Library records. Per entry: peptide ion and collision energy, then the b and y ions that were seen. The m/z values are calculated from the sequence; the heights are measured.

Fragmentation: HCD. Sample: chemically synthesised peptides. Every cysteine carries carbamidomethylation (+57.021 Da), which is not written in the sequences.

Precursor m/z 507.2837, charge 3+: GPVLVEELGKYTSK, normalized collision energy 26
147.11	91	y1+
155.08	358	b2+
234.14	24	y2+
254.15	266	b3+
335.19	16	y3+
342.19	27	y6++
367.23	69	b4+
398.73	29	y7++
463.25	48	y8++
466.30	19	b5+
498.26	77	y4+
511.80	31	b10++
527.77	186	y9++
577.31	639	y10++
633.85	999	y11++
643.85	17	b12++
683.37	692	y6+
683.38	692	y12++
687.37	17	b13++
796.46	26	y7+
925.50	25	y8+
1054.54	49	y9+
1153.61	16	y10+

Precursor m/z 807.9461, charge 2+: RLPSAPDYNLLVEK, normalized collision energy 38
147.11	268	y1+
270.19	78	b2+
276.16	249	y2+
369.20	24	b7++
375.22	190	y3+
450.73	92	b8++
454.28	52	b4+
488.31	75	y4+
507.75	166	b9++
525.31	420	b5+
564.30	238	b10++
601.39	22	y5+
620.84	11	b11++
622.37	10	b6+
715.43	7	y6+
737.39	825	b7+
878.50	15	y7+
900.46	300	b8+
993.53	7	y8+
1014.50	999	b9+
1090.58	16	y9+
1127.58	465	b10+
1161.61	10	y10+
1240.67	251	b11+
1339.74	59	b12+
1345.70	11	y12+
1468.78	46	b13+

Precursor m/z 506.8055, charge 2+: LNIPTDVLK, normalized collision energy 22
147.11	16	y1+
228.13	780	b2+
260.20	11	y2+
336.70	26	y6++
341.22	245	b3+
359.27	9	y3+
393.24	66	y7++
438.27	3	b4+
450.26	6	y8++
474.29	4	y4+
575.34	47	y5+
672.39	999	y6+
753.41	5	b7+
785.48	236	y7+
866.50	6	b8+
899.52	56	y8+

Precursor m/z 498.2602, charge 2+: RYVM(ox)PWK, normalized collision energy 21
147.11	392	y1+
283.64	152	b4++
332.17	45	b5++
333.19	58	y2+
419.24	101	b3+
425.21	247	b6++
430.24	457	y3+
566.28	999	b4+
577.28	60	y4+
663.33	40	b5+
839.41	72	y6+
849.41	689	b6+

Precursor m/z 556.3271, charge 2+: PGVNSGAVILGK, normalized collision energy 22
147.11	256	y1+
155.08	574	b2+
204.13	896	y2+
254.15	819	b3+
317.22	513	y3+
368.19	395	b4+
430.30	345	y4+
455.22	282	b5+
479.29	127	y10++
512.25	79	b6+
529.37	124	y5+
657.43	499	y7+
682.35	301	b8+
744.46	501	y8+
795.44	492	b9+
858.50	999	y9+
908.52	292	b10+
957.57	234	y10+
1014.59	369	y11+

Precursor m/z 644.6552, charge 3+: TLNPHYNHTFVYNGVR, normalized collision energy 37
175.12	464	y1+
215.14	827	b2+
274.19	30	y2+
329.18	131	b3+
331.21	111	y3+
445.25	280	y4+
489.23	64	b8++
539.76	30	b9++
546.78	83	y9++
563.29	40	b5+
603.80	50	y10++
608.32	882	y5+
613.29	43	b10++
685.34	62	y11++
707.38	796	y6+
726.36	41	b6+
753.87	308	y12++
802.39	219	y13++
840.40	36	b7+
854.45	999	y7+
915.96	27	y15++
955.50	625	y8+
1092.56	334	y9+
1206.60	403	y10+
1369.66	337	y11+

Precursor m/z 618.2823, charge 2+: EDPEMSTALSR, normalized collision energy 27
175.12	30	y1+
245.08	32	b2+
262.15	40	y2+
342.13	11	b3+
375.24	24	y3+
446.27	47	y4+
471.17	14	b4+
496.25	999	y9++
547.32	85	y5+
553.76	29	y10++
602.21	13	b5+
634.35	225	y6+
765.39	201	y7+
894.43	80	y8+
991.49	118	y9+
1106.51	28	y10+

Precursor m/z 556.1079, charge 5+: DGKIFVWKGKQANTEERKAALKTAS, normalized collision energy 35
106.05	589	y1+
173.06	105	b2+
177.09	343	y2+
278.13	117	y3+
301.15	416	b3+
315.87	23	y9+++
395.25	37	y8++
406.23	197	y4+
414.23	752	b4+
429.91	79	b11+++
435.58	119	y12+++
453.59	91	b12+++
473.30	87	y9++
473.59	30	y13+++
491.61	49	b13+++
516.29	108	b9++
525.29	102	b14+++
537.82	341	y10++
561.30	999	b5+
580.33	152	b10++
590.35	99	y6+
601.66	344	y17+++
602.34	431	y11++
644.36	652	y18+++
644.36	652	b11++
652.86	542	y12++
660.37	567	b6+
661.39	263	y7+
679.88	138	b12++
706.39	336	y19+++
709.88	220	y13++
736.90	75	b13++
739.41	151	y20+++
745.40	218	y14++
788.43	160	y21+++
809.43	149	y15++
846.45	114	b7+
901.99	148	y17++

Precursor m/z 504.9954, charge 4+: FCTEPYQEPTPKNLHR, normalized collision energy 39
156.59	8	y2++
175.12	605	y1+
308.11	356	b2+
312.18	182	y2+
321.52	20	y8+++
334.20	102	y5++
382.73	710	y6++
409.15	124	b3+
425.26	177	y3+
433.25	139	y7++
481.78	115	y8++
538.20	243	b4+
539.30	574	y4+
546.30	40	y9++
610.33	36	y10++
635.25	119	b5+
667.40	275	y5+
691.86	37	y11++
764.45	999	y6+
798.31	28	b6+
855.43	33	y14++
865.50	115	y7+
962.55	416	y8+
1091.60	36	y9+